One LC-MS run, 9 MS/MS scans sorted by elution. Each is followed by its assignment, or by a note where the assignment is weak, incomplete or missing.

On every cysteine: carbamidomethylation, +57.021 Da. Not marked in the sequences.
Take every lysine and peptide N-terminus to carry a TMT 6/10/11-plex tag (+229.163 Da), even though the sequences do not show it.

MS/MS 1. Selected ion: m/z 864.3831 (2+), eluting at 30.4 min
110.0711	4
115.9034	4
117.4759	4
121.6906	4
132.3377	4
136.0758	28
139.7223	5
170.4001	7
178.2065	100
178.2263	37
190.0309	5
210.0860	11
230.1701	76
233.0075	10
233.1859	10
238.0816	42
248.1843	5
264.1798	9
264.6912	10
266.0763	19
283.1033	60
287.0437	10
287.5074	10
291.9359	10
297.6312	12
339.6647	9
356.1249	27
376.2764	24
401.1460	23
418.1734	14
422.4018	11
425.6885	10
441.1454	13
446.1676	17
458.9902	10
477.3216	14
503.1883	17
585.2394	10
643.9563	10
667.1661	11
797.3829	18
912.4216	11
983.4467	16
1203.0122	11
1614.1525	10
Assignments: nothing assigned
Peptide call: unassigned

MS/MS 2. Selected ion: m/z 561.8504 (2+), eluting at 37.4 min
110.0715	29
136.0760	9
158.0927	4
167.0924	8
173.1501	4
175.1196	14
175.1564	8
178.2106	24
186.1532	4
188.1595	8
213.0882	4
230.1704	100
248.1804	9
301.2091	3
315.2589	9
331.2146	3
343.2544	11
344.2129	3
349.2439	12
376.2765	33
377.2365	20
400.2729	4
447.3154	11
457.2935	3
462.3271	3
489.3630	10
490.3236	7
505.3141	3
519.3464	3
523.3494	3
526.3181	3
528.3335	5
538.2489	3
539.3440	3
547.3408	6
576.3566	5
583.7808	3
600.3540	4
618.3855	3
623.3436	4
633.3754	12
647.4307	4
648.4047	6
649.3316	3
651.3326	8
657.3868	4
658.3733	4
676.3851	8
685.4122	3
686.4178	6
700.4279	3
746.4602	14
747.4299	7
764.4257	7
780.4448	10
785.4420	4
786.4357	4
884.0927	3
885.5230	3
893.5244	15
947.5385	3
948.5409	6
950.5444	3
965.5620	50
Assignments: nothing assigned
Peptide call: unknown

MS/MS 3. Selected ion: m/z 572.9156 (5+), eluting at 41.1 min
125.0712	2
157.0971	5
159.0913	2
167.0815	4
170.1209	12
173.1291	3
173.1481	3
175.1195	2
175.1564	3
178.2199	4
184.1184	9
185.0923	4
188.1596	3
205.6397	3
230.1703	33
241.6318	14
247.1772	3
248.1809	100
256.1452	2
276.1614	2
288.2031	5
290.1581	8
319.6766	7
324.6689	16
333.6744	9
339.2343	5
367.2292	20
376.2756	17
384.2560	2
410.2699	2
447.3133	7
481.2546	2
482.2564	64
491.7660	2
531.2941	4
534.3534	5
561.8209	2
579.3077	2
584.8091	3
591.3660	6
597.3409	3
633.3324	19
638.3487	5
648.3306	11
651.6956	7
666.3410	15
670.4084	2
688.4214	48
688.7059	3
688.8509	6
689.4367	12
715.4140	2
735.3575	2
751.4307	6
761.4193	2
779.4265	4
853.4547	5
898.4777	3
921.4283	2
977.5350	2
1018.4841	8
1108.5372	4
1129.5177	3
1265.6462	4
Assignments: nothing assigned
Peptide call: no reliable match

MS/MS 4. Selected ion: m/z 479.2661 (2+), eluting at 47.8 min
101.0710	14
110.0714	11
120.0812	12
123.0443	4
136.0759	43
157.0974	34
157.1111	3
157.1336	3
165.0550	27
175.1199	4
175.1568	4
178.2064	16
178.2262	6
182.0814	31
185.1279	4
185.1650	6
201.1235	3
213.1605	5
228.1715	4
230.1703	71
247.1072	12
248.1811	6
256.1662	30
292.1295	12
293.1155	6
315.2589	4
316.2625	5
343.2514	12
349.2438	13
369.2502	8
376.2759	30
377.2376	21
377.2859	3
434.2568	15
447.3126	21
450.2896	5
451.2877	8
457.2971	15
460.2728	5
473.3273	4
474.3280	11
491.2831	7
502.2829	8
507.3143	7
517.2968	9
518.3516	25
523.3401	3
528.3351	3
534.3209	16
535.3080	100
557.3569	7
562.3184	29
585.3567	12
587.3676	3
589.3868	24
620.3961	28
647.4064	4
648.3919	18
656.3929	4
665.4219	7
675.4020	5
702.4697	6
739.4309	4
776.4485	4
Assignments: nothing assigned
Peptide call: none found

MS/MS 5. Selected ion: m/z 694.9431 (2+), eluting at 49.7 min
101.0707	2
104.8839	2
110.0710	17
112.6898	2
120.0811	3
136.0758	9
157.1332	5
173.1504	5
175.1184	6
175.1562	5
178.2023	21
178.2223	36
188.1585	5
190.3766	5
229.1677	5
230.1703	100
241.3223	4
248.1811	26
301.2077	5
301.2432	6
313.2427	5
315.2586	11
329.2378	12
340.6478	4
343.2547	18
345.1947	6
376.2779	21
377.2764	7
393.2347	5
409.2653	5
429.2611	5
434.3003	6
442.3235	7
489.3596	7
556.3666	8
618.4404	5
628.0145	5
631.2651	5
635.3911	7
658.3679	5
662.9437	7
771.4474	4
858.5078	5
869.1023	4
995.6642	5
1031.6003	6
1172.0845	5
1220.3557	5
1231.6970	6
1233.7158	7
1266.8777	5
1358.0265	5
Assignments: nothing assigned
Peptide call: no peptide assigned

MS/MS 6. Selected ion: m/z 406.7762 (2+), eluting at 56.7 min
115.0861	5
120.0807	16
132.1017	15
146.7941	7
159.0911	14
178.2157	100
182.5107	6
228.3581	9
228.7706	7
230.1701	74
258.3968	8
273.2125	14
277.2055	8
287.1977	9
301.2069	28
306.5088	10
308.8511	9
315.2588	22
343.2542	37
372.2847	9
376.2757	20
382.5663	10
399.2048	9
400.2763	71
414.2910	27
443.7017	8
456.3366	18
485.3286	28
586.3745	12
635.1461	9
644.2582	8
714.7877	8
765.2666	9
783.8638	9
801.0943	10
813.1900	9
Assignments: nothing assigned
Peptide call: unidentified

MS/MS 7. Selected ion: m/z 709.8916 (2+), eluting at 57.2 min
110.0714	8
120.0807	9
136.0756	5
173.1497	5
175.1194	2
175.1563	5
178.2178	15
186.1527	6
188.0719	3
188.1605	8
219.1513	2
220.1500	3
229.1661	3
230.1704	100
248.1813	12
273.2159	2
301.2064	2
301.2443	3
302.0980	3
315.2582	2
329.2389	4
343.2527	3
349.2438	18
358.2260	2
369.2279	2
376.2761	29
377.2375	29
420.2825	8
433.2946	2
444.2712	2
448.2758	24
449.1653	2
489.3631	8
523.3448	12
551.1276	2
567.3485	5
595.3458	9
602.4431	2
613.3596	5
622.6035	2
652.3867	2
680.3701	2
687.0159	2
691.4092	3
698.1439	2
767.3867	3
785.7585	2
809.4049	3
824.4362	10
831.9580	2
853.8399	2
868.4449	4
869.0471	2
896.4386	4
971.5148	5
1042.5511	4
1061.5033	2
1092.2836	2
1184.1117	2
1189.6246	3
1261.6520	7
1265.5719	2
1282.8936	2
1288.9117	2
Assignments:
120.0807 imm. F
230.1704 cleaved tag
349.2438 a1
376.2761 y1
377.2375 b1
420.2825 a2
448.2758 b2
523.3448 y2
868.4449 a6
896.4386 b6
971.5148 y6
1042.5511 y7
Peptide call: FADTMTFK
Posterior probability: 25%

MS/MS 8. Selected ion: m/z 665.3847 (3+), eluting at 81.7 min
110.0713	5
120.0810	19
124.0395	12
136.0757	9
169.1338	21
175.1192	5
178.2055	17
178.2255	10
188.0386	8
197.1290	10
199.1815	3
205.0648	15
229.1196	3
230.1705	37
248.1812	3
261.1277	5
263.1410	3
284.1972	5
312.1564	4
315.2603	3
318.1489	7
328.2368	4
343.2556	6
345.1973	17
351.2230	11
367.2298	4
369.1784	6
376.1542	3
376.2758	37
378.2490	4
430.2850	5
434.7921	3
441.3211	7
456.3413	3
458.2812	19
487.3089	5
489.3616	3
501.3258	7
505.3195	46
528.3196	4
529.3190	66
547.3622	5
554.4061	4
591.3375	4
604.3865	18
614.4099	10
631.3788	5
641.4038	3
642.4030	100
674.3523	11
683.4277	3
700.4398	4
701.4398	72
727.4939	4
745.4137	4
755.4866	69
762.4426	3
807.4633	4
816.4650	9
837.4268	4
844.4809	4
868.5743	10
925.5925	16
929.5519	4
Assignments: nothing assigned
Peptide call: no reliable match

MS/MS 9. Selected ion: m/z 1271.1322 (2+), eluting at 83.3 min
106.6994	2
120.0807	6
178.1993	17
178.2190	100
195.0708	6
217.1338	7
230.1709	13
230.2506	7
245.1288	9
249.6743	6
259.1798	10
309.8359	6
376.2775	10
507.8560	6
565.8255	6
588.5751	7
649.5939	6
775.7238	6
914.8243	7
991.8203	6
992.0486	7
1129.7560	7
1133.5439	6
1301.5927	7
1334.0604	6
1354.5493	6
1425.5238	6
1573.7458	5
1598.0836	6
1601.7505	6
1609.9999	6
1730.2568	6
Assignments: nothing assigned
Peptide call: none found

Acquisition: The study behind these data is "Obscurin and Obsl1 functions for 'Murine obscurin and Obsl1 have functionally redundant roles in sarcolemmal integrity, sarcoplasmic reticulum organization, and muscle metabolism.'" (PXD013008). Sample origin: Mus musculus. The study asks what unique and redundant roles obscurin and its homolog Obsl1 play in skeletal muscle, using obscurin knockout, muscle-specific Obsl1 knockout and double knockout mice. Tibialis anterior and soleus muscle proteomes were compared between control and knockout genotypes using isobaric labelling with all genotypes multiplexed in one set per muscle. The sample: run type: fraction series; material: soleus muscle. Digestion: trypsin. Mass spectrometer: LTQ Orbitrap Elite. Fragmentation method: HCD.